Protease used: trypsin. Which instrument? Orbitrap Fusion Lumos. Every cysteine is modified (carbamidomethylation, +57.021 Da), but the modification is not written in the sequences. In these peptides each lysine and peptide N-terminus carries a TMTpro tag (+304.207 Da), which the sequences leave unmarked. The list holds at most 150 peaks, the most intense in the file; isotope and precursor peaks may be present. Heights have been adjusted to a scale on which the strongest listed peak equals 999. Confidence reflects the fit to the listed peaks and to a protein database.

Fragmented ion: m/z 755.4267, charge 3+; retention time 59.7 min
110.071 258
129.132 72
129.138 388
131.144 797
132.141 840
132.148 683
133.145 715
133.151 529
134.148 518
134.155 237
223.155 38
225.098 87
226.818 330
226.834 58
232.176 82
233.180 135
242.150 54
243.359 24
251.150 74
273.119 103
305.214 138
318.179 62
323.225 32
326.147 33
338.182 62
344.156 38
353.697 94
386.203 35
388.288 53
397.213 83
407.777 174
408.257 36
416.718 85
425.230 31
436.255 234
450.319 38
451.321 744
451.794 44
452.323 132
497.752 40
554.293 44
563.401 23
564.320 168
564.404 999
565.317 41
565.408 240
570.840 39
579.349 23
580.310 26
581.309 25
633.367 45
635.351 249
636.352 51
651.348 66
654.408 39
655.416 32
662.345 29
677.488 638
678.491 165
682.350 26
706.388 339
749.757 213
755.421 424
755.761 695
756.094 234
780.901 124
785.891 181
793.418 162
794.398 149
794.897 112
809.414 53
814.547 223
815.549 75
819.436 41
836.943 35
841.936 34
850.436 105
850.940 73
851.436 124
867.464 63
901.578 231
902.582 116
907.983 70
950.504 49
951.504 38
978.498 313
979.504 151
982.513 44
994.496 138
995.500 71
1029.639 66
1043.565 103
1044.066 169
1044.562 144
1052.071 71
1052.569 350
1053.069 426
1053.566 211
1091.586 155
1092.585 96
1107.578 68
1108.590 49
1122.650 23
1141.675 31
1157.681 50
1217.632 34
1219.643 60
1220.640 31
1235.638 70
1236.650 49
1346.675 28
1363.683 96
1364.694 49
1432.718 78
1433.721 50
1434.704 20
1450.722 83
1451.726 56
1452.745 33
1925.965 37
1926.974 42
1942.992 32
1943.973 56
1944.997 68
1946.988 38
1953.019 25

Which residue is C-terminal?
K, lysine.

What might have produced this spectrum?
1. M(ox)QAASGQLQQSHLLK (0.99)

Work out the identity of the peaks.
ion	m/z
y1	451.32
y2	564.40
y3	677.49
y4	814.55
y4^2	407.78
y5	901.58
y6	1029.64
y7^2	579.35
b2	580.31
b3	651.35
b5	809.41
b7	994.50
b8	1107.58
b9	1235.64
b10	1363.68
b11	1450.72
b12^2	794.40
y7-17^2	570.84
b9-18	1217.63
b10-17	1346.68
b11-18	1432.72
b12-17^2	785.89
b13-18^2	841.94
parent-17^3	749.76
int(HL-28)	223.16
int(SH)	225.10
int(QL)	242.15
int(HL)	251.15
int(SGQ)	273.12
int(QQS-18)	326.15
int(SHL)	338.18
int(QQS)	344.16
int(SGQL)	386.20
imm(H)	110.07
whole tag	305.21
tag reporter	129.13
tag reporter	129.14
tag reporter	131.14
tag reporter	132.14
tag reporter	132.15
tag reporter	133.15
tag reporter	133.15
tag reporter	134.15
tag reporter	134.16
y1 M+1	452.32
y2 M+1	565.41
y3 M+1	678.49
b12^2 M+1	794.90
y4 M+1	815.55
y5 M+1	902.58
b7 M+1	995.50
b8 M+1	1108.59
b9 M+1	1236.65
b10 M+1	1364.69
b11-18 M+1	1433.72
b11 M+1	1451.73

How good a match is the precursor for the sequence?
The error is -0.9 ppm relative to the theoretical m/z of 755.4274.

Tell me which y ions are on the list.
y1, y2, y3, y4, y5, y6 and y7.

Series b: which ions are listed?
b2, b3, b5, b7, b8, b9, b10, b11 and b12.